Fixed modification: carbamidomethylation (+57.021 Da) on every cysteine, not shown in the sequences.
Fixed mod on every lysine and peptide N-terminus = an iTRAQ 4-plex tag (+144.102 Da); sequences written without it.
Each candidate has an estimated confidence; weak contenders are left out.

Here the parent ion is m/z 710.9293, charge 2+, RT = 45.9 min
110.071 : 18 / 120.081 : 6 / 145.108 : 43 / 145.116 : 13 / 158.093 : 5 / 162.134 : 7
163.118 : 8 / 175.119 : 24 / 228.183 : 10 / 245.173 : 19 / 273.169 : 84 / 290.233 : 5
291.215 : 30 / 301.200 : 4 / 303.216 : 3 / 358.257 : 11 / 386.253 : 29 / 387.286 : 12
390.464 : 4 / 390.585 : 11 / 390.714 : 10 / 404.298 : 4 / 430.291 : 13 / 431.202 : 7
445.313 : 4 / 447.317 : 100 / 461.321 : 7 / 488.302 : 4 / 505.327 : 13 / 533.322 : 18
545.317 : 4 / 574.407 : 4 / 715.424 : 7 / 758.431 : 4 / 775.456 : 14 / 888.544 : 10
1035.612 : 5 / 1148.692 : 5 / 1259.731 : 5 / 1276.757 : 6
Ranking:
  QIFLGGVDKR 0.99
Modifications: only the fixed ones
Chemical formula: C59[13C]6H109N17[15N]2O16
Theoretical neutral mass: 1419.8442 Da
Precursor error: -0.1 ppm
Observed mass: 1419.844 Da
Order not shown by the fragments: G5-D8
Assignments: {"immonium F": 120.081, "tag ion": 145.108, "y1-NH3": 158.093, "y1": 175.119, "a1": 245.173, "b1": 273.169, "a2": 358.257, "b2": 386.253, "y2-NH3": 430.291, "y2": 447.317, "a3": 505.327, "b3": 533.322, "y3-NH3": 545.317, "y6-NH3": 758.431, "y6": 775.456, "y7": 888.544, "y8": 1035.612, "y9": 1148.692}

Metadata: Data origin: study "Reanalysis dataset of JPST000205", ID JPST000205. The material is from Homo sapiens. The sample: strain: HCT116; material: cells; health: colorectal cancer; itraq mix: metastatic clone (116, 117) vs non-metastatic parent clone (114, 115). Cleaved with trypsin. Acquisition was done on LTQ Orbitrap Velos.